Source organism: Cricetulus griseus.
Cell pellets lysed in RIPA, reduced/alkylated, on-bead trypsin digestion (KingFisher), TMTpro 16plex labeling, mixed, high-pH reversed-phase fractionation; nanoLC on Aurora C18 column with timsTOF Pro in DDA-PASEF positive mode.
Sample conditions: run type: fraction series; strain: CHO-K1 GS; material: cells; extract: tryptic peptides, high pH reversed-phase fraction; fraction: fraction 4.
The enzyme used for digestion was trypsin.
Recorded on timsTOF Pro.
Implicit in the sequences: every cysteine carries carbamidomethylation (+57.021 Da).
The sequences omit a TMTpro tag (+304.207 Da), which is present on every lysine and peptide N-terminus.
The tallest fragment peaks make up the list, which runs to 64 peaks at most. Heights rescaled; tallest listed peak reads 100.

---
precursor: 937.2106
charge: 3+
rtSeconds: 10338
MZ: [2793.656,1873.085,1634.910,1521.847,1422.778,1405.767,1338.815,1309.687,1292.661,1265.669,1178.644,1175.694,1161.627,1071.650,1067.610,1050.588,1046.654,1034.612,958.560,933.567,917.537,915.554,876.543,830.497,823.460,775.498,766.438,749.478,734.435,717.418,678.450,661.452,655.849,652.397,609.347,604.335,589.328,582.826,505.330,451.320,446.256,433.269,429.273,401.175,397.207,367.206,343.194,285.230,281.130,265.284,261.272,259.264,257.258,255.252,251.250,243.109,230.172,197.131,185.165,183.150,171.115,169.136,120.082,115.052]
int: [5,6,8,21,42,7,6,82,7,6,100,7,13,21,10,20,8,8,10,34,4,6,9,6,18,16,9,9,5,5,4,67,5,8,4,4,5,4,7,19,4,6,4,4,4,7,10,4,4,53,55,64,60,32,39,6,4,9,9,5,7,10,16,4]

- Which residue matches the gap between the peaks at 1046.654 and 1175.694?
  Taking the difference yields 129.040, in agreement with glutamate (E), residue mass 129.043.

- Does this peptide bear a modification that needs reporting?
  Nope.

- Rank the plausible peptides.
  {"TVFNGLNQMIVIELGTNPLK": "firm, 99%"}

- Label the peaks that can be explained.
  1178.644	b8
1309.687	b9
661.452	y3
1422.778	b10
933.567	y6
1521.847	b11
1050.588	b7
451.320	y1
823.460	b5
775.498	y4
120.082	immonium F
1161.627	b8-NH3
766.438	b4
876.543	y5
1634.910	b12
1046.654	y7
652.397	b3
1292.661	b9-NH3
1175.694	y8
505.330	b2
915.554	y6-H2O
243.109	NQ internal

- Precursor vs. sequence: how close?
  A theoretical m/z of 937.2096 puts the error at +1.1 ppm.

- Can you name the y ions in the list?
  y1, y3, y4, y5, y6, y7 and y8.